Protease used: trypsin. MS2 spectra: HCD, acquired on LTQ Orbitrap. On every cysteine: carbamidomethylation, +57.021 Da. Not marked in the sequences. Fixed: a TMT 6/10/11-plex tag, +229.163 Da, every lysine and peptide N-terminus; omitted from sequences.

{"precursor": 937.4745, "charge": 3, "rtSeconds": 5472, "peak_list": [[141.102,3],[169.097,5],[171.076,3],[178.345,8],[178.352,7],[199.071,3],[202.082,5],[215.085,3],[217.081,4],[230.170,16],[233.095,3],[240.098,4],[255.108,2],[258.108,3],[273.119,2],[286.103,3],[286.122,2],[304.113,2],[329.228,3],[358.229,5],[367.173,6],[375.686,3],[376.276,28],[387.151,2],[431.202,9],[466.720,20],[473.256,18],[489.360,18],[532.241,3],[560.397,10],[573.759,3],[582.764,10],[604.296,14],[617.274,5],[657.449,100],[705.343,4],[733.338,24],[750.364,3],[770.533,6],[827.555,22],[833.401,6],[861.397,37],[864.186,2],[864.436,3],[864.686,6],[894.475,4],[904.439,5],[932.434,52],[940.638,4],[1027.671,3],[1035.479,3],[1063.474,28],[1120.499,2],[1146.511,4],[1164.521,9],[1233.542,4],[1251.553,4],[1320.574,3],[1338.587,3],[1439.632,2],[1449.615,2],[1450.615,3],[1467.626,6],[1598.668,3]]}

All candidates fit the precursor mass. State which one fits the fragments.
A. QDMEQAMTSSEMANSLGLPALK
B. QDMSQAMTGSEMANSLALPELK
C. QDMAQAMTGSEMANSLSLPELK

Result: A, QDMEQAMTSSEMANSLGLPALK. Compare the matched b and y ions: 21 for A, 5 for B and 5 for C.

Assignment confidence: confident, 99%
Interpreted peaks:
  657.449 y4
  932.434 b6
  861.397 b5
  376.276 y1
  1063.474 b7
  733.338 b4
  827.555 y6
  489.360 y2
  473.256 b2
  230.170 cleaved tag
  604.296 b3
  560.397 y3
  1164.521 b8
  1467.626 b11
  770.533 y5
  833.401 a5
  904.439 a6
  169.097 int(PA)
  202.082 int(NS)
  358.229 b1
  940.638 y7
  240.098 int(EQ-H2O)
  217.081 int(SE)
  705.343 a4
  1146.511 b8-H2O
  1251.553 b9
  1233.542 b9-H2O
  1035.479 a7
  1320.574 b10-H2O
  233.095 int(MT)
  258.108 int(EQ)
  286.103 int(SSE-H2O)
  199.071 int(SE-H2O)
  1450.615 b11-NH3
  329.228 y4++
  215.085 int(MT-H2O)
  1338.587 b10
  1027.671 y8
  141.102 int(PA-CO)
  1598.668 b12
  273.119 int(ANS)
  255.108 int(ANS-H2O)
  1449.615 b11-H2O
  304.113 int(SSE)
  1439.632 a11